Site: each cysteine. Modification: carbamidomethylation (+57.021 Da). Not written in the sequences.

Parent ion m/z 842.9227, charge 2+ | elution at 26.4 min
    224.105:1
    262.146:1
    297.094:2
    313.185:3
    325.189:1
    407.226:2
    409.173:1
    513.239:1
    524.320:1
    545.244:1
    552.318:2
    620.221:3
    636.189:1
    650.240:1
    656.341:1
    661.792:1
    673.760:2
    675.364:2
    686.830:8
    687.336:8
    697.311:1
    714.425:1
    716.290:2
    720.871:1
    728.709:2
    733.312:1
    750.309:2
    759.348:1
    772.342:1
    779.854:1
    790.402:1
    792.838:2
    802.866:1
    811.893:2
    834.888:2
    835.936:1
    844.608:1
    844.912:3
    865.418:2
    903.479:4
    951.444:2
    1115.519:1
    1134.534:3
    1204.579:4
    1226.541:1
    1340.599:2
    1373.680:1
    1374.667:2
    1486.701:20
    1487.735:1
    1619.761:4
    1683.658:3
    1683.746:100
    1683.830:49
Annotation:
675.36 y6
790.40 y7
903.48 y8
1204.58 y11
686.83 y13^2+
1486.70 y14
313.19 b3
552.32 b6
1115.52 y10-18
524.32 a6
687.34 y13^2+ 13C
Sequence: VVNPAADDIDTQAIDK
Estimated probability: 90%
Modified residues: none; Molecular formula: C71H117N19O28; Error: -0.4 ppm; Bond coverage: 7 of 15

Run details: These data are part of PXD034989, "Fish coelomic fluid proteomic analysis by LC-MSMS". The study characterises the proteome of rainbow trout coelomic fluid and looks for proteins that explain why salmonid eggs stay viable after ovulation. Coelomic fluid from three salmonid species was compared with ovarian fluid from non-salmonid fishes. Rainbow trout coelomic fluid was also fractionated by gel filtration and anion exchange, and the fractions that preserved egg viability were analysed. Sample details: organism: Oncorhynchus mykiss. The peptides come from proteins digested with trypsin. Data acquired on timsTOF Pro.